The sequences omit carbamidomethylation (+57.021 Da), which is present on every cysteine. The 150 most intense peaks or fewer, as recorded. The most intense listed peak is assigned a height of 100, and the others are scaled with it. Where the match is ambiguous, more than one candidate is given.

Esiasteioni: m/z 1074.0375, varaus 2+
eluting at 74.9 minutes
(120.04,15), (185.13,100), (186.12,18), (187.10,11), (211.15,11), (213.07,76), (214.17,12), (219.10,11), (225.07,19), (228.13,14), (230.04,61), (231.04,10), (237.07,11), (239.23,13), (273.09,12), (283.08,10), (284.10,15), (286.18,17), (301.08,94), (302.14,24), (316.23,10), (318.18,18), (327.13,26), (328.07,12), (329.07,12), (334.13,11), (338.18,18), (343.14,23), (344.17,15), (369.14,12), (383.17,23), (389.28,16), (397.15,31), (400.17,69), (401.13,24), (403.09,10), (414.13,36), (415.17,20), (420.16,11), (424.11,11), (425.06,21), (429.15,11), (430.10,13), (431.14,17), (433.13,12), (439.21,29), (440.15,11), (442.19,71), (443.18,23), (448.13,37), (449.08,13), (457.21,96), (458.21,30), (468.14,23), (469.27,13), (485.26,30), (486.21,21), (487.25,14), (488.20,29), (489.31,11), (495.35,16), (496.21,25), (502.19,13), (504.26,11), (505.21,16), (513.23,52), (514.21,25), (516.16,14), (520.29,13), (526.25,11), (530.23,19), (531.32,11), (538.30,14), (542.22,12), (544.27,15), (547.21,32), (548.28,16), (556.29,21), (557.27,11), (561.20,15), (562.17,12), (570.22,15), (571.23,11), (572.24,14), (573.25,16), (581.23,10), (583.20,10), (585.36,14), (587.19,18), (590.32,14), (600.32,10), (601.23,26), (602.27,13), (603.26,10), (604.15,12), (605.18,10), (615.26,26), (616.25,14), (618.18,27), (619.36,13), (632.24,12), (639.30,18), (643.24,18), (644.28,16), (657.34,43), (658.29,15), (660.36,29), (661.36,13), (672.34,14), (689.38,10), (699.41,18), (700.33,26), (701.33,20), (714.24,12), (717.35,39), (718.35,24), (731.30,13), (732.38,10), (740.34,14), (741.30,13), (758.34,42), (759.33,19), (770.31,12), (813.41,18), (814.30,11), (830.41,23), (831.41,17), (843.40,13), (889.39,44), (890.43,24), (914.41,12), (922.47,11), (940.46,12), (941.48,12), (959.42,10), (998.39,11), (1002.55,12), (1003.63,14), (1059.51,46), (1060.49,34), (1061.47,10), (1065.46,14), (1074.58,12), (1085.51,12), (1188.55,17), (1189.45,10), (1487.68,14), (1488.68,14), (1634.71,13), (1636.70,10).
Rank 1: VINDAFGIEEGLMTTVHSLT 0.99
PTMs: none
Formula: C94H151N23O32S
Bonds covered: 15 of 19
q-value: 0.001
Protein's organism: Saccharomyces cerevisiae
Neutral mass: 2146.060 Da
Peptide ends: one end was not made by the enzyme
Peaks accounted for:
mz,ion
185.13,a2
457.21,y4
213.07,b2
442.19,b4
513.23,b5
1059.51,y10
889.39,y8
657.34,y6
758.34,y7
717.35,b7
1060.49,y10 13C
458.21,y4 13C
485.26,a5
660.36,b6
439.21,y4-H2O
327.13,b3
700.33,b7-NH3
496.21,b5-NH3
718.35,b7 13C
890.43,y8 13C
830.41,b8
443.18,b4 13C
556.29,y5
759.33,y7 13C
530.23,y10 2+
643.24,b6-NH3
699.41,b7-H2O
813.41,b8-NH3
639.30,y6-H2O
1188.55,y11
658.29,y6 13C
740.34,y7-H2O
538.30,y5-H2O
1487.68,y14
1488.68,y14 13C
661.36,b6 13C
1634.71,y15
1002.55,y9
440.15,y4-H2O 13C
424.11,b4-H2O
814.30,b8-NH3 13C
959.42,b9
1189.45,y11 13C

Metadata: Organism of origin: Saccharomyces cerevisiae. Experimental condition: material: chromatin fraction. The protease here was trypsin. Fragmentation: HCD; instrument: Orbitrap Fusion. Fragments were measured at unit resolution, so match them within 0.5 m/z.